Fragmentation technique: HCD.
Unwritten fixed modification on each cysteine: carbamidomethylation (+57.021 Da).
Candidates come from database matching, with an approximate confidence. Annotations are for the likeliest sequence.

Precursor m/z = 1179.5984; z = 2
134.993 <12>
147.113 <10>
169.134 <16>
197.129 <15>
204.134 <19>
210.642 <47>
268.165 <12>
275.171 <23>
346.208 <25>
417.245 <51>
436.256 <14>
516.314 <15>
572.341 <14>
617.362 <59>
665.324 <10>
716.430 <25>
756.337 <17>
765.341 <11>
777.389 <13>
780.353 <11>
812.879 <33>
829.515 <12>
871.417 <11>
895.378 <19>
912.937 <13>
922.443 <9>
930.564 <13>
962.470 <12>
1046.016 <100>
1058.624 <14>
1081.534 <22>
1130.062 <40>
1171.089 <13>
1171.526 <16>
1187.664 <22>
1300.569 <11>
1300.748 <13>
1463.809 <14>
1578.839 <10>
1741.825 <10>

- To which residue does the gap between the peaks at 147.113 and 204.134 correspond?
  The distance between the peaks is 57.021, which fits the residue mass of glycine (G), 57.021.

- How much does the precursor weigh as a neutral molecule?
  Take the m/z, subtract 1.00728, multiply what remains by 2, and you get 2357.182 Da.

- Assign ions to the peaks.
  147.11 y1+; 169.13 a2+; 197.13 b2+; 204.13 y2+; 268.17 b3+; 275.17 y3+; 346.21 y4+; 417.25 y5+; 436.26 b5+; 516.31 y6+; 617.36 y7+; 665.32 b8+; 716.43 y8+; 780.35 b9+; 829.52 y9+; 895.38 b10+; 930.56 y10+; 1046.02 y21++; 1058.62 y11+; 1081.53 y22++; 1130.06 y23++; 1171.09 parent-NH3++; 1171.53 b12+; 1187.66 y12+; 1300.57 b13+; 1300.75 y13+; 1463.81 y14+; 1578.84 y15+; 1741.83 b17+

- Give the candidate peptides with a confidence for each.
  1. VPAPAGGDDDYIEQTLVTVAAAGK, confident

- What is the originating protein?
  Transcriptional repressor protein YY1 (YY1, P25490), residues 135 to 158.

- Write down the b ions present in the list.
  b2, b3, b5, b8, b9, b10, b12, b13 and b17.